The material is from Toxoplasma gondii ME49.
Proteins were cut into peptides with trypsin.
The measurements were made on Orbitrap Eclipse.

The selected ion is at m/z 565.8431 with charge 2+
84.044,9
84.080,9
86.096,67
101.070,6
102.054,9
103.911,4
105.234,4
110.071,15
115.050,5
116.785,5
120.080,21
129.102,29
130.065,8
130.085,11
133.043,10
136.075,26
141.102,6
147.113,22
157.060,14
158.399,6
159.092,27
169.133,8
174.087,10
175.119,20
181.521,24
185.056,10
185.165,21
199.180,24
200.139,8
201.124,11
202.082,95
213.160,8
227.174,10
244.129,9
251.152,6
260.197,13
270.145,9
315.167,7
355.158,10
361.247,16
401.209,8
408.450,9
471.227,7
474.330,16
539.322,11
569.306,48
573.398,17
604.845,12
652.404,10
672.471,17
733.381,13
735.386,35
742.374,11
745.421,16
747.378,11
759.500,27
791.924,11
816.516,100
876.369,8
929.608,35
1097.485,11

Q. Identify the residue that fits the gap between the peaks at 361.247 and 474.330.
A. Gap 113.083: leucine or isoleucine (L/I), residue mass 113.084.

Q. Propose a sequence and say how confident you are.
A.
1. SNLGSVVITLK: 99%

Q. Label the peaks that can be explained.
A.
816.516,y_8
202.082,b_2
86.096,immonium L/I
929.608,y_9
129.102,y_1-H2O
759.500,y_7
147.113,y_1
185.165,VI-CO internal
672.471,y_6
573.398,y_5
361.247,y_3
474.330,y_4
260.197,y_2
130.085,y_1-NH3
174.087,a_2
185.056,b_2-NH3
355.158,b_4-NH3
84.080,immonium K-NH3
244.129,GSV internal
213.160,VI internal
315.167,b_3

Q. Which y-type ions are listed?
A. y1, y2, y3, y4, y5, y6, y7, y8 and y9.